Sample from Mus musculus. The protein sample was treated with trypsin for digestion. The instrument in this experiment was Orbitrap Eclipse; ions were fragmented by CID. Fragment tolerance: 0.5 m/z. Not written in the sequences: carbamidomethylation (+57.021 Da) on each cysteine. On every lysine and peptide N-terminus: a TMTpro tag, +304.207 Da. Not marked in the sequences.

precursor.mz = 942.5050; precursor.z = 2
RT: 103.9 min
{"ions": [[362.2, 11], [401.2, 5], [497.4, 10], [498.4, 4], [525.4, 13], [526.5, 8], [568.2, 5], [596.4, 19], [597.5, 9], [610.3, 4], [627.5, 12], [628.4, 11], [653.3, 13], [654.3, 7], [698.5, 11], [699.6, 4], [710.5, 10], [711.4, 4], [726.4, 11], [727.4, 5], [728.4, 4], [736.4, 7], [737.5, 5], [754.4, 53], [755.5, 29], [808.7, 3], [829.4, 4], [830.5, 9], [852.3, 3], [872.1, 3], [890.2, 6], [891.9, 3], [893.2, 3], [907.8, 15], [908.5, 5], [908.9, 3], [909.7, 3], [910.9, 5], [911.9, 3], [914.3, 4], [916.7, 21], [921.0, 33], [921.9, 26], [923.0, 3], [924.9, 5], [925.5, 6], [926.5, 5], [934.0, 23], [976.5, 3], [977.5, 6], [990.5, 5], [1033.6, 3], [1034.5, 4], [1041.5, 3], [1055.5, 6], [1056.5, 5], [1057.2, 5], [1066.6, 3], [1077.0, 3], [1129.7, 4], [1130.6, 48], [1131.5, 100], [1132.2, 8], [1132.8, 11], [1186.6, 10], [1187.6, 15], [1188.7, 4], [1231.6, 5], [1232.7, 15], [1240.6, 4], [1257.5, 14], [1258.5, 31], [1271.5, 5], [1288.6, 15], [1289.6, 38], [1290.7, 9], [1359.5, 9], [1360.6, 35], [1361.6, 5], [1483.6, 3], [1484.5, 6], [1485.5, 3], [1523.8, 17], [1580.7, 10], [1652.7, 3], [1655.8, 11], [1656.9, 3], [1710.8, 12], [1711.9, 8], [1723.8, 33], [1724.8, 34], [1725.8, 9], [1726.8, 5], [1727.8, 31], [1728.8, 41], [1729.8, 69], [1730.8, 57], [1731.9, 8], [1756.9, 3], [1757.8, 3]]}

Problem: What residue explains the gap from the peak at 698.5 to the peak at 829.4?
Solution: Delta = 130.9; match: methionine (M) (residue mass 131.0).

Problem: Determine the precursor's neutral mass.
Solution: The neutral mass is 1882.995 Da, from (m/z − 1.00728) × 2.

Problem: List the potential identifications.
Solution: GYAGTPGFMAPELLR
Chance of being right: 0.99

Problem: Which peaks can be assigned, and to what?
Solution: y(3) 401.2; y(5) 627.5; y(6) 698.5; y(7) 829.4; y(8) 976.5; y(9) 1033.6; y(10) 1130.6; y(11) 1231.6; y(12) 1288.6; y(13) 1359.5; b(1) 362.2; b(2) 525.4; b(3) 596.4; b(4) 653.3; b(5) 754.4; b(7) 908.5; b(8) 1055.5; b(9) 1186.6; b(10) 1257.5; b(12) 1483.6; y(5)-NH3 610.3; b(5)-H2O 736.4; a(2) 497.4; a(3) 568.2; a(5) 726.4; b(3) M+1 597.5; b(4) M+1 654.3; y(6) M+1 699.6; b(5) M+1 755.5

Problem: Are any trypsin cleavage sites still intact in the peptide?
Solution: None were missed.

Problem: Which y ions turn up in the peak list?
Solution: y3, y5, y6, y7, y8, y9, y10, y11, y12 and y13.

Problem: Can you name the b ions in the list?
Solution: b1, b2, b3, b4, b5, b7, b8, b9, b10 and b12.

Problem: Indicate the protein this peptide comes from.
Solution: Rhodopsin kinase GRK1 (Grk1, Q9WVL4), residues 351 to 365.